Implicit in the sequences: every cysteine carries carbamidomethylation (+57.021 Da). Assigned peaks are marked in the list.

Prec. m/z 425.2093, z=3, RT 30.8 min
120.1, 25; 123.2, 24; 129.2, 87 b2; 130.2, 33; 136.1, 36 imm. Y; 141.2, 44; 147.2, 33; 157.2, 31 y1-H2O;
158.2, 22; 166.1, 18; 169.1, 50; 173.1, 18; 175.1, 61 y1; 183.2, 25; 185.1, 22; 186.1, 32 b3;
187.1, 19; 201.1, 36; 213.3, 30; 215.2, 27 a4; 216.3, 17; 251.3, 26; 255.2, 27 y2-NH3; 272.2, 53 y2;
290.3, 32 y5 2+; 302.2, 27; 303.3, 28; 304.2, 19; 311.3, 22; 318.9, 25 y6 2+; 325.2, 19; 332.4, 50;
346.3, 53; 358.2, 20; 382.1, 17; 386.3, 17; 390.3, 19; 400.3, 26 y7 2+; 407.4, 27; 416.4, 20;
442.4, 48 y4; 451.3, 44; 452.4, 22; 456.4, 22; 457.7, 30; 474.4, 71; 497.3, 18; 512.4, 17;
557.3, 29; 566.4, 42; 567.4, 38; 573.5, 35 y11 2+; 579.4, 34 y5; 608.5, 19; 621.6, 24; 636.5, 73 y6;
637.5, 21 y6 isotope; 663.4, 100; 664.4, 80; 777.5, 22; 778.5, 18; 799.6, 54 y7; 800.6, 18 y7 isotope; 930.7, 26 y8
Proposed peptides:
- AGGGTMYGHAVPR (0.99)
Formula: C54H84N18O16S | Error: +2.1 ppm | Matched intensity: 35% | Bonds covered: 9 of 12 | Source protein: Uncharacterized protein (DR_1135, Q9RV94) | Species: Deinococcus radiodurans | Observed mass: 1272.606 Da | Order not shown by the fragments: A1-G2, G4-T5, A10-V11

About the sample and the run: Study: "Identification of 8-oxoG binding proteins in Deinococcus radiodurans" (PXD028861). The origin of the sample is Deinococcus radiodurans R1 = ATCC 13939 = DSM 20539. Conditions of this sample: strain: R1 (ATCC 13939); material: whole-cell lysate; genotype: wild type; treatment: 8-oxoG-modified RNA bait; medium: TGY; time: harvested at OD600 0.8; extract: RNA affinity pull-down eluate. Cleavage enzyme: trypsin. Acquired with HCD fragmentation. Fragment masses are of low resolution, good to about 0.5 m/z.